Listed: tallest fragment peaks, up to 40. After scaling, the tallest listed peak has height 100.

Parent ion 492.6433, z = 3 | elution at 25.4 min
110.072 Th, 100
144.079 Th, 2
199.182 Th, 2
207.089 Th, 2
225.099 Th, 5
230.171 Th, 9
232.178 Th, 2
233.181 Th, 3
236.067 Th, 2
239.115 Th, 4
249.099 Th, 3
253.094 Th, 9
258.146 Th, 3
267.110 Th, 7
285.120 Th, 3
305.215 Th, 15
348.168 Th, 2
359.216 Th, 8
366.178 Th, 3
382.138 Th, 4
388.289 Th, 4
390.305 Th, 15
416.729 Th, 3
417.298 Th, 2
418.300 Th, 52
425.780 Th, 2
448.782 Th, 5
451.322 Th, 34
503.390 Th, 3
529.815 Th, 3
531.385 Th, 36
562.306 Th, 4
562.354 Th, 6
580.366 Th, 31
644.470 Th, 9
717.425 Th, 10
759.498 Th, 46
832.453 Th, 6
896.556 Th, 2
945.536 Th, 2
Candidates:
  [+304.2071]-IILDHEK[+304.2071]: 0.99
Modified residues: a TMTpro tag on the N-terminus and a TMTpro tag on K7 | Chemical formula: C55[13C]14H116N12[15N]4O18 | Cleavages seen: 6 of 6 | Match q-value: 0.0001 | Precursor neutral mass: 1474.908 Da | Residues whose order the peaks leave open: none
Peak assignments:
110.072 Th, 100 (imm(H))
144.079 Th, 2 (?)
199.182 Th, 2 (?)
207.089 Th, 2 (?)
225.099 Th, 5 (internal DH-CO)
230.171 Th, 9 (?)
232.178 Th, 2 (?)
233.181 Th, 3 (?)
236.067 Th, 2 (?)
239.115 Th, 4 (internal HE-CO)
249.099 Th, 3 (internal HE-H2O)
253.094 Th, 9 (internal DH)
258.146 Th, 3 (?)
267.110 Th, 7 (internal HE)
285.120 Th, 3 (?)
305.215 Th, 15 (cleaved tag)
348.168 Th, 2 (?)
359.216 Th, 8 (y_3 2+)
366.178 Th, 3 (internal LDH)
382.138 Th, 4 (internal DHE)
388.289 Th, 4 (?)
390.305 Th, 15 (a_1)
416.729 Th, 3 (y_4 2+)
417.298 Th, 2 (?)
418.300 Th, 52 (b_1)
425.780 Th, 2 (?)
448.782 Th, 5 (b_5 2+)
451.322 Th, 34 (y_1)
503.390 Th, 3 (a_2)
529.815 Th, 3 (y_6 2+)
531.385 Th, 36 (b_2)
562.306 Th, 4 (?)
562.354 Th, 6 (y_2-H2O)
580.366 Th, 31 (y_2)
644.470 Th, 9 (b_3)
717.425 Th, 10 (y_3)
759.498 Th, 46 (b_4)
832.453 Th, 6 (y_4)
896.556 Th, 2 (b_5)
945.536 Th, 2 (y_5)

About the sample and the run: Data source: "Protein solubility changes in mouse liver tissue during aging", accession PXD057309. Organism of origin: Mus musculus. Experimental condition: run type: fraction series; material: liver; fraction: 48. Digest: trypsin. MS instrument: Orbitrap Exploris 480 | fragmentation: HCD.